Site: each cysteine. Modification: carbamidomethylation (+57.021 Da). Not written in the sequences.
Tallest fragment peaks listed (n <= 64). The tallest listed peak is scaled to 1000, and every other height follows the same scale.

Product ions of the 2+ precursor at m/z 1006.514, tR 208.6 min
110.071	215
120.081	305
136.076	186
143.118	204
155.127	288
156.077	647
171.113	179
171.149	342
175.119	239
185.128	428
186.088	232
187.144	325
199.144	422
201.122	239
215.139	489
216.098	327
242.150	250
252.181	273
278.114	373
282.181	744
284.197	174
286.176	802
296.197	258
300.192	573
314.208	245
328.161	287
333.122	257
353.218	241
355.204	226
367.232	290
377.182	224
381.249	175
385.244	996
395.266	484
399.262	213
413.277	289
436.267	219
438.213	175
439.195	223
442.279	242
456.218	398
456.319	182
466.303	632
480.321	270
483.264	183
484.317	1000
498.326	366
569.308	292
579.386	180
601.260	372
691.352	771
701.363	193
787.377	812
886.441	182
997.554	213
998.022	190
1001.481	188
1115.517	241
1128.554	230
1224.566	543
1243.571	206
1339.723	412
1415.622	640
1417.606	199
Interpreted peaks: y1 +H (156.08) | y3 +TA (328.16) | y4 +Q (456.22) | y5 +I (569.31) | y7 +SM (787.38) | y8 +V (886.44) | y9 +D (1001.48) | y10 +N (1115.52) | y12 +GA (1243.57) | y14 +GD (1415.62) | b2 +VV (199.14) | b3 +T (300.19) | b4 +L (413.28) | b5 +A (484.32) | y4-H2O (438.21) | y4-NH3 (439.20) | b3-H2O (282.18) | b4-H2O (395.27) | b5-H2O (466.30) | b6-H2O (579.39) | a2 (171.15) | a5 (456.32) | int. IG-CO (143.12) | int. IG (171.11) | int. LA (185.13) | int. AN (186.09) | int. TL-CO (187.14) | int. VT (201.12) | int. TL (215.14) | int. IQ (242.15) | int. TLA (286.18) | int. VTL-H2O (296.20) | int. VTL (314.21) | int. VTLA (385.24) | int. TLAI (399.26) | immonium H (110.07)
Possible peptides:
1) VVTLAIGDGANDVSMIQTAH	very strong
PTMs: none; Chemical formula: C85H142N24O30S; Monoisotopic mass: 2011.0044 Da; Matched intensity: 64%; Precursor neutral mass: 2011.013 Da

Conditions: Material from Homo sapiens was analysed. Experimental condition: material: formalin-fixed paraffin-embedded tumor tissue; clinical group: diffuse large B-cell lymphoma; mixed: patient tumor and super-SILAC cell line standard; extract: tryptic peptides, strong anion exchange fractionation. Fragmentation used: HCD.